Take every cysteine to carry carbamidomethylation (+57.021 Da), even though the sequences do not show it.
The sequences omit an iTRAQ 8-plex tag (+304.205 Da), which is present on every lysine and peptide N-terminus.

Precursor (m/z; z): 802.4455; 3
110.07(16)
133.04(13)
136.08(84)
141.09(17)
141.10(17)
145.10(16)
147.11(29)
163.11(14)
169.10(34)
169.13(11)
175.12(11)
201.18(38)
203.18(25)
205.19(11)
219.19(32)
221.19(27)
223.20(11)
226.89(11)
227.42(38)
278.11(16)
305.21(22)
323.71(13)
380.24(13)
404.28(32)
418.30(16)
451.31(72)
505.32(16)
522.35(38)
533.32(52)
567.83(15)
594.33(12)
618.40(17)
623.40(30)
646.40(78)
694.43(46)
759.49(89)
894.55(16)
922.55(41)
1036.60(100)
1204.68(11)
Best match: VELLYNPAFCSLATAK
Confidence: 0.99
Chemical formula: C96[13C]14H177N25[15N]2O30S | Matched intensity: 65% | Order taken from the database: P7-A8, F9-C10, S11-L12
Peak assignments:
- b6, 1036.60
- b4, 759.49
- Y immonium, 136.08
- b3, 646.40
- y1, 451.31
- b2, 533.32
- y4, 694.43
- b5, 922.55
- y2, 522.35
- int. PA, 169.10
- b1, 404.28
- y3, 623.40
- a3, 618.40
- y6, 894.55
- a2, 505.32
- int. YN, 278.11
- C(cam) immonium, 133.04
- b8, 1204.68

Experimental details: The sample material stems from Capra hircus. Sample details: strain: Anhui white goat; material: ovary; itraq mix: prepubertal and pubertal ovaries. The peptides result from digestion with trypsin. MS instrument: Q Exactive HF.